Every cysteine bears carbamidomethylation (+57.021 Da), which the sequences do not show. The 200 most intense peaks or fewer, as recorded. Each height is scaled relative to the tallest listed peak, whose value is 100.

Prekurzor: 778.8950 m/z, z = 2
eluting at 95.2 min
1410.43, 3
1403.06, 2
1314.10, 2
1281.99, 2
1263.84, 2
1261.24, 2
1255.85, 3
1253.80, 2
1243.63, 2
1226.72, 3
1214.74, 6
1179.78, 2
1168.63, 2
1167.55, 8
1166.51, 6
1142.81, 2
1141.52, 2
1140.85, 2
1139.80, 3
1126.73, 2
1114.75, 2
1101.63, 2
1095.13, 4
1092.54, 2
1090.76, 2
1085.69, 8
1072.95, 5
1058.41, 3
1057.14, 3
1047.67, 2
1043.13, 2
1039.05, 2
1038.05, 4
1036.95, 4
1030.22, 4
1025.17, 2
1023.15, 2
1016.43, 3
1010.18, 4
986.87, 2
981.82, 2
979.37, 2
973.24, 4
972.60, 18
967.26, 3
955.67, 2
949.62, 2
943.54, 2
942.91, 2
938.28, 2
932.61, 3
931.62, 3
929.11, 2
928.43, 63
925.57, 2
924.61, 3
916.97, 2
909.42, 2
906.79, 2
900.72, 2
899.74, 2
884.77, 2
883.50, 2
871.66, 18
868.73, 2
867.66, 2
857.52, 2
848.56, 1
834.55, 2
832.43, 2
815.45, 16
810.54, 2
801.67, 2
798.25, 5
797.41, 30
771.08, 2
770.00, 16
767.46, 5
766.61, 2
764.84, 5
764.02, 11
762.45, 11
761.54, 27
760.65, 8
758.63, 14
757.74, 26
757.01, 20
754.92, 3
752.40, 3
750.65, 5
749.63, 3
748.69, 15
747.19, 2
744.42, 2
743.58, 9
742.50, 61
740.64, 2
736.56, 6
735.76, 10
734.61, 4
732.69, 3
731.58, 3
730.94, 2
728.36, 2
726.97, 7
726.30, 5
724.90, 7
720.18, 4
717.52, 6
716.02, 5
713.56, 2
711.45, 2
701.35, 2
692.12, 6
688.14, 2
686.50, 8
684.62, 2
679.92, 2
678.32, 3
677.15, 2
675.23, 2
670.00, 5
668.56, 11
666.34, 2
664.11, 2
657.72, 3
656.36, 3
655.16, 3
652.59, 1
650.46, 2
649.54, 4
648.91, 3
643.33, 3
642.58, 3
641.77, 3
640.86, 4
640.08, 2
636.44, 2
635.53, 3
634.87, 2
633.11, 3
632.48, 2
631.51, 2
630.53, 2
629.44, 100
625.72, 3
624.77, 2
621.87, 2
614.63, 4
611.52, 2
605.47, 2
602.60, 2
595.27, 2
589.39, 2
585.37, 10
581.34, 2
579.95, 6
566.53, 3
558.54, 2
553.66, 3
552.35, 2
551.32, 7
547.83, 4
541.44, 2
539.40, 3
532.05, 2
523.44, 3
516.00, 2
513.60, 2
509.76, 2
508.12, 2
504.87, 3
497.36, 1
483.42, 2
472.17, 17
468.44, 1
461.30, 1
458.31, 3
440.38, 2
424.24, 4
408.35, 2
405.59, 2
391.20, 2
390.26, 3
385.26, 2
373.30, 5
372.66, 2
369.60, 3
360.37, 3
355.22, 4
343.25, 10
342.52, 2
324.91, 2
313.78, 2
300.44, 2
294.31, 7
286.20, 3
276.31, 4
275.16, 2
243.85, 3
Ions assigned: 276.31 is y2, 343.25 is b3, 373.30 is y3-NH3, 390.26 is y3, 472.17 is b4, 585.37 is b5, 629.44 is y6, 630.53 is y6 iso1, 686.50 is b6, 742.50 is y7, 743.58 is y7 iso1, 770.00 is precursor-H2O^2+, 797.41 is b7-H2O, 798.25 is b7-H2O iso1, 815.45 is b7, 871.66 is y8, 928.43 is b8, 972.60 is y9, 1085.69 is y10, 1214.74 is y11
Proposed peptide: [Carbamyl]-EAVEITEIPAANEK [0.90]
Mods: carbamylation on the N-terminus
Chemical formula: C66H109N17O26
Calculated mass: 1555.7730 Da
Error: +1.6 ppm
Bond coverage: 8 of 13
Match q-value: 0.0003
Organism: Bacillus subtilis

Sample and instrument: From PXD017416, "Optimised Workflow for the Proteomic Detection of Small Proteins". Organism of origin: Bacillus subtilis subsp. subtilis str. 168. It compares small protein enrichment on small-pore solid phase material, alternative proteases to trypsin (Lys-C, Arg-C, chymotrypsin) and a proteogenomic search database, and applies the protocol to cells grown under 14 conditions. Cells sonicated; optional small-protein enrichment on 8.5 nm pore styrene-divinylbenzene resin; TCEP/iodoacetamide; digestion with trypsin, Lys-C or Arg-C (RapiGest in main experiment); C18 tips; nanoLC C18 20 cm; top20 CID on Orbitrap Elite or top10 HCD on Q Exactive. Conditions of this sample: strain: 168 trp+; material: cells; extract: Lys-C digest; method: LTQ Orbitrap Elite, CID. Digestion was done with trypsin. MS2 fragmentation method: CID. MS2 resolution: low (0.5 m/z tolerance).